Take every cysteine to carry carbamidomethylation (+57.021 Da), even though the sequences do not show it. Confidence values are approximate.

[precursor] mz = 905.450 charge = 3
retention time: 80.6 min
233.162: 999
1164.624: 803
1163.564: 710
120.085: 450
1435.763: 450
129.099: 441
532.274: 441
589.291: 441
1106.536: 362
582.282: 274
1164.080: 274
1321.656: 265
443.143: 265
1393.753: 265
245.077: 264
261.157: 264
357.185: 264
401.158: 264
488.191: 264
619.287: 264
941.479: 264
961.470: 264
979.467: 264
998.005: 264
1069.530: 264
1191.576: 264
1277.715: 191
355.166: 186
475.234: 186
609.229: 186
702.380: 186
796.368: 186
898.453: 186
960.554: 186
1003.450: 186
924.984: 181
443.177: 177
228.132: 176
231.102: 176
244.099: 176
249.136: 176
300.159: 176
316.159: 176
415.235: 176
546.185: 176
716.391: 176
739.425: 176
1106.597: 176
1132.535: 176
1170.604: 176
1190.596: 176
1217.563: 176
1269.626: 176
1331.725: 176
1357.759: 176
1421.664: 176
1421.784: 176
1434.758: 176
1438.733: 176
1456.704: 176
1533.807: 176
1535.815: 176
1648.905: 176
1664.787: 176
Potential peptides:
1) LFQDDTFEANVSALGFKELGPNSSK (high)
Elemental formula: C121H184N30O41 | Theoretical neutral mass: 2713.3235 Da | Share of listed intensity explained: 23% | Bond coverage: 9 of 24 | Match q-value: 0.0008 | Residues whose order the peaks leave open: L1-F2, D4-T6, F7-N10, S12-G15, F16-E18, P21-K25
Assigned peaks: 233.162 a(2); 261.157 b(2); 532.274 y(5); 589.291 y(6); 702.380 y(7); 998.005 y(19)++; 1106.597 y(10); 1163.564 y(22)++; 1434.758 y(14); 1533.807 y(15)

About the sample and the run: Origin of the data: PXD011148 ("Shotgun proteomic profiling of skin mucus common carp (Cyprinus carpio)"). Sampled organism(s): Cyprinus carpio. The sample: material: skin mucus; treatment: non-exposed control; group: non-exposed control. Peptides were generated by digestion with trypsin. The mass spectrometer was TripleTOF 5600.